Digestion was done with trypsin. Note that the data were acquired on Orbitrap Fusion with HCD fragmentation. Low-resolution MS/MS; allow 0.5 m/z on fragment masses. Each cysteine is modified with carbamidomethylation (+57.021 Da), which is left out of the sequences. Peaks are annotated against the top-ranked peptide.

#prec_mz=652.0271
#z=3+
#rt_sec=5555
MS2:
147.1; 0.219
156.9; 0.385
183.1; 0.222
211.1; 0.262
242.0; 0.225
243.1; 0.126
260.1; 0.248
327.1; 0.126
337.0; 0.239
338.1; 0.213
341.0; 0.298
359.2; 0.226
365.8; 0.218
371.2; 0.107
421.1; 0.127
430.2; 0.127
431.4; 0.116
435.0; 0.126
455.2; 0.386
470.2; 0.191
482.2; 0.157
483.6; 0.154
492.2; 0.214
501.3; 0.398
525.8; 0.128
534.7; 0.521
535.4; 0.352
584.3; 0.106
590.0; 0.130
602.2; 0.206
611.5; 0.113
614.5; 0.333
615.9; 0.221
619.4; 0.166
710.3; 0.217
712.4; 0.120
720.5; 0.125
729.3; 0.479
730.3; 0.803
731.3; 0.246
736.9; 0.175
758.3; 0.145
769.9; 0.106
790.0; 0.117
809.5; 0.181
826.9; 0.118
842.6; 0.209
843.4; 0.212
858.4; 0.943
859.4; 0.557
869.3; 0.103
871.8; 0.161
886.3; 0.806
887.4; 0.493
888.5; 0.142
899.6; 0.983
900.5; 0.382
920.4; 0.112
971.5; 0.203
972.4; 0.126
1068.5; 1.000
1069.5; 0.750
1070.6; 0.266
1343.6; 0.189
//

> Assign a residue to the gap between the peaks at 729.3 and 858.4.
Here the gap is 129.1, a match for glutamate (E) with its residue mass of 129.0.

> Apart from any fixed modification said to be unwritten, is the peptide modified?
No reportable modification.

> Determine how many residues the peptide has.
19 amino acid residues.

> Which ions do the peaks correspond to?
m/z 1068.5: y10
m/z 899.6: y17^2
m/z 858.4: y8
m/z 886.3: b9
m/z 1069.5: y10 isotope
m/z 859.4: y8 isotope
m/z 534.7: y10^2
m/z 887.4: b9 isotope
m/z 729.3: y7
m/z 501.3: y5
m/z 156.9: b2
m/z 614.5: y6
m/z 260.1: y2
m/z 359.2: y3
m/z 147.1: y1
m/z 492.2: b10^2
m/z 842.6: y15^2
m/z 971.5: y9
m/z 1343.6: y12
m/z 736.9: y13^2
m/z 758.3: b8
m/z 590.0: y11-18^2
m/z 430.2: y4
m/z 972.4: y9 isotope
m/z 712.4: y7-17

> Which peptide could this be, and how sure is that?
1) GVGGPDKFQPLEDLAAVLK (confidence 99%)